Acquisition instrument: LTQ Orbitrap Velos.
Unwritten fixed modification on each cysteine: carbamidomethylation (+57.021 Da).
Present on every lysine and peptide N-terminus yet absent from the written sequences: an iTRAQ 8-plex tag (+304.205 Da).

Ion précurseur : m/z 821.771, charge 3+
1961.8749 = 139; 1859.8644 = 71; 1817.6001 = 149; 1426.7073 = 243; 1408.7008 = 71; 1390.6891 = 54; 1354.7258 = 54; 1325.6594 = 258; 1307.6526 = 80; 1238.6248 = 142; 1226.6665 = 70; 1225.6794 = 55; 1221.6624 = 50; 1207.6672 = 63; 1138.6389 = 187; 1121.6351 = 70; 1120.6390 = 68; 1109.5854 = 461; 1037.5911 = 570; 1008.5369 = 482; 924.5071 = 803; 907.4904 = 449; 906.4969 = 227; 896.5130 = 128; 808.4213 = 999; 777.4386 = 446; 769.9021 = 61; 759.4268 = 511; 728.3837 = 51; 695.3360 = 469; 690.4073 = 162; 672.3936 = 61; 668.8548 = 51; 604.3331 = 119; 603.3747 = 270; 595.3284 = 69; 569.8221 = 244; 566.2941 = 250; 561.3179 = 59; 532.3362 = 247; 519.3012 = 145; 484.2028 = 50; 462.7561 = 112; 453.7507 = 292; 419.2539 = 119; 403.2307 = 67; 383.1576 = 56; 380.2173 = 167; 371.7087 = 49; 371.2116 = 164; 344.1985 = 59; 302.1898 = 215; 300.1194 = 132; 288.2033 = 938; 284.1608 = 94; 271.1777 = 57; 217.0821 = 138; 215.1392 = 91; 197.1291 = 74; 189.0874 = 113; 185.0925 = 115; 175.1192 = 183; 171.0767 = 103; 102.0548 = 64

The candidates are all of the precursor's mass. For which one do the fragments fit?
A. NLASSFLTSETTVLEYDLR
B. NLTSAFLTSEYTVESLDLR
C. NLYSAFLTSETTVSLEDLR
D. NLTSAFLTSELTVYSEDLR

A. Matching b and y ions: 22 for A, 5 for B, 5 for C and 5 for D.

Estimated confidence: secure
Marked peaks:
| m/z | ion |
|---|---|
| 175.1192 | y1 |
| 288.2033 | y2 |
| 403.2307 | y3 |
| 566.2941 | y4 |
| 695.3360 | y5 |
| 808.4213 | y6 |
| 907.4904 | y7 |
| 1008.5369 | y8 |
| 1109.5854 | y9 |
| 1238.6248 | y10 |
| 1325.6594 | y11 |
| 1426.7073 | y12 |
| 419.2539 | b1 |
| 532.3362 | b2 |
| 603.3747 | b3 |
| 690.4073 | b4 |
| 777.4386 | b5 |
| 924.5071 | b6 |
| 1037.5911 | b7 |
| 1138.6389 | b8 |
| 1225.6794 | b9 |
| 1354.7258 | b10 |
| 271.1777 | y2-NH3 |
| 1307.6526 | y11-H2O |
| 1408.7008 | y12-H2O |
| 672.3936 | b4-H2O |
| 759.4268 | b5-H2O |
| 906.4969 | b6-H2O |
| 1120.6390 | b8-H2O |
| 1207.6672 | b9-H2O |
| 896.5130 | a6 |
| 171.0767 | internal TS-H2O |
| 189.0874 | internal TS |
| 197.1291 | internal LT-H2O |
| 215.1392 | internal LT |
| 217.0821 | internal SE |
| 102.0548 | imm E |
| 1121.6351 | b8-H2O isotope |
| 1226.6665 | b9 isotope |